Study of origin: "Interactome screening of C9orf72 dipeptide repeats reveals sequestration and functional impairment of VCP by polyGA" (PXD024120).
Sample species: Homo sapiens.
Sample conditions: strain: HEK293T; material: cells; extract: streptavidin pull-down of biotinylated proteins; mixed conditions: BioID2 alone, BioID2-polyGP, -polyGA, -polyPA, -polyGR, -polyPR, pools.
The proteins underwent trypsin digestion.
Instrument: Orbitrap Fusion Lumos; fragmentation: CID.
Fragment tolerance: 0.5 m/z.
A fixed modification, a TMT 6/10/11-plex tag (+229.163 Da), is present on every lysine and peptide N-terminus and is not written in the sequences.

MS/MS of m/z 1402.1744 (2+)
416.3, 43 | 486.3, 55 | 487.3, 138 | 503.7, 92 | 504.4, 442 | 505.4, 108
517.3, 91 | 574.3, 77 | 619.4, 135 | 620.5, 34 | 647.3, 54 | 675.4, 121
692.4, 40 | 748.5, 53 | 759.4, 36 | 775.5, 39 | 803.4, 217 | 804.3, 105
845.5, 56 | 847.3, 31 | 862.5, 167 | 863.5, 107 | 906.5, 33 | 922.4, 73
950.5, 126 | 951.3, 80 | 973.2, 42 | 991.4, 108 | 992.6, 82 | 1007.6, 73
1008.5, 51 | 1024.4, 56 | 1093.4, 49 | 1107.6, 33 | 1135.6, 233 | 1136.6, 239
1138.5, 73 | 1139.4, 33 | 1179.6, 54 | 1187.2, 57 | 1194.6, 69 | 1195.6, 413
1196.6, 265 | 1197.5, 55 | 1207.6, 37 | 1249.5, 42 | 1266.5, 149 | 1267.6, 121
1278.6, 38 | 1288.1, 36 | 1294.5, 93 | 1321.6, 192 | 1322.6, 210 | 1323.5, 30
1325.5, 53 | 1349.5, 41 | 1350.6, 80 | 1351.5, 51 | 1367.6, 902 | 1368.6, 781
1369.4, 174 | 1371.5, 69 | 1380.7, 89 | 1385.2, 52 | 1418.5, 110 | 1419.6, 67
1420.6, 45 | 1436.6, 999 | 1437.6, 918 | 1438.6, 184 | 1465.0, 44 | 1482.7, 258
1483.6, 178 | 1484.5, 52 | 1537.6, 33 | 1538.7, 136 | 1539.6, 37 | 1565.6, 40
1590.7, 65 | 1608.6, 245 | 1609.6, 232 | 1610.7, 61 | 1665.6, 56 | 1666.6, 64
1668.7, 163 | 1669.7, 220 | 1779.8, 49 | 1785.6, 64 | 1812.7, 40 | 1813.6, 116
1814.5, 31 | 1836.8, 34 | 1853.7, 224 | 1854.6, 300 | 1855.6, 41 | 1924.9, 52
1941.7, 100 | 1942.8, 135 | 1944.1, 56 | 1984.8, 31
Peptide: WTGTQFGQWDTAGFENEDQK (prob. 0.99)
Theoretical neutral mass: 2802.3291 Da; Error: +1.8 ppm; Share of listed intensity explained: 77%; Bonds covered: 18 of 19; From protein: Lysine-rich nucleolar protein 1 (KNOP1, Q1ED39); Position in protein: 354-373; Order not fixed by the main ion series: Q19-K20
Peaks accounted for:
504.4 y2 +QK
619.4 y3 +D
748.5 y4 +E
862.5 y5 +N
991.4 y6 +E
1138.5 y7 +F
1195.6 y8 +G
1266.5 y9 +A
1367.6 y10 +T
1482.7 y11 +D
1668.7 y12 +W
1853.7 y14 +GQ
1194.6 y19^2+
416.3 b1 +W
517.3 b2 +T
574.3 b3 +G
675.4 b4 +T
803.4 b5 +Q
950.5 b6 +F
1007.6 b7 +G
1135.6 b8 +Q
1321.6 b9 +W
1436.6 b10 +D
1537.6 b11 +T
1608.6 b12 +A
1665.6 b13 +G
1812.7 b14 +F
1941.7 b15 +E
486.3 y2-H2O
487.3 y2-NH3
845.5 y5-NH3
1249.5 y9-NH3
1349.5 y10-H2O
1350.6 y10-NH3
1779.8 y13-NH3
1836.8 y14-NH3
1418.5 b10-H2O
1590.7 b12-H2O
1924.9 b15-NH3
647.3 a4
775.5 a5
922.4 a6
1107.6 a8
505.4 y2 M+1
620.5 y3 M+1
804.3 b5 M+1
863.5 y5 M+1
1008.5 b7 M+1
1139.4 y7 M+1
1196.6 y8 M+1
1267.6 y9 M+1
1351.5 y10-NH3 M+1
1368.6 y10 M+1
1437.6 b10 M+1
1483.6 y11 M+1
1609.6 b12 M+1
1666.6 b13 M+1
1854.6 y14 M+1
1942.8 b15 M+1